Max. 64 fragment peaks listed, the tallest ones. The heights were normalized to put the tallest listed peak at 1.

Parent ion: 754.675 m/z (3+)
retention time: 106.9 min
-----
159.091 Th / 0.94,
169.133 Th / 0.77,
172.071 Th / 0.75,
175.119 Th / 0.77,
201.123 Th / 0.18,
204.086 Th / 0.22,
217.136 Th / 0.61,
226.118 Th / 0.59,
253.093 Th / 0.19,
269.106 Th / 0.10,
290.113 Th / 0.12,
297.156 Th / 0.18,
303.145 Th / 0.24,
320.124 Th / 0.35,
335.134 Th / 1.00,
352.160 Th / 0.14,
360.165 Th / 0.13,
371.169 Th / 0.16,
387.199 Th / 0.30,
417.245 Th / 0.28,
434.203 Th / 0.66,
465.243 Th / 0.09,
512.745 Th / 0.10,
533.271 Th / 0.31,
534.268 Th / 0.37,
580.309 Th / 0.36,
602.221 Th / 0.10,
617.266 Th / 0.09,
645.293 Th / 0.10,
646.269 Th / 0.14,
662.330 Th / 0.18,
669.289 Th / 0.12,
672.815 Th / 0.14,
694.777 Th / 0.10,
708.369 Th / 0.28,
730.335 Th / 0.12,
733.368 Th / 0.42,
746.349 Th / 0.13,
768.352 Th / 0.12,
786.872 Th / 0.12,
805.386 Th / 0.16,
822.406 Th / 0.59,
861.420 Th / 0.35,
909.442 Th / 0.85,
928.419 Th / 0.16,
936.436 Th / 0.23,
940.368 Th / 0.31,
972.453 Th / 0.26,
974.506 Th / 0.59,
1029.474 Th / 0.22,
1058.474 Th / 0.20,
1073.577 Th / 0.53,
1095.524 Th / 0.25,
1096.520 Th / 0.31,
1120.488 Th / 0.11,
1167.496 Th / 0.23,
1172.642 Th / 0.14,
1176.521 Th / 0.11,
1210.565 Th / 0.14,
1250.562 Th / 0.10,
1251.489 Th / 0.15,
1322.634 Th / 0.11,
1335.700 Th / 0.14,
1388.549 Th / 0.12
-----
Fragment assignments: 175.119 is y_1 +R; 417.245 is y_3 +LE; 580.309 is y_4 +Y; 708.369 is y_5 +Q; 822.406 is y_6 +N; 909.442 is y_7 +S; 1095.524 is y_8 +W; 1322.634 is y_10 +LN; 730.335 is y_11^2 +D(na); 786.872 is y_12^2 +I; 936.436 is y_15^2 +NNA; 1029.474 is y_17^2 +DA; 320.124 is b_3 +FGD; 940.368 is b_9; 1167.496 is b_11 +LN; 805.386 is y_6-17; 602.221 is b_6-17; 371.169 is internal ANNA; 159.091 is imm(W); 1096.520 is y_8 iso1
Call: FGDANNAIDLNWSNQYLER, carrying a sodium ion in place of a proton (+21.982 Da) at an undetermined site
Reliability: 90%
Source protein: Uncharacterized protein isoform X1 (LOC106605344, A0A1S3RWS0)
Protein's organism: Salmo salar
Measured neutral mass: 2261.003 Da

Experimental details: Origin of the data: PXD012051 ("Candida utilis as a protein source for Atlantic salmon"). The sample derives from Salmo salar. The sample: material: blood plasma. The proteins were cleaved with trypsin. The mass spectrometer used for acquisition was Q Exactive.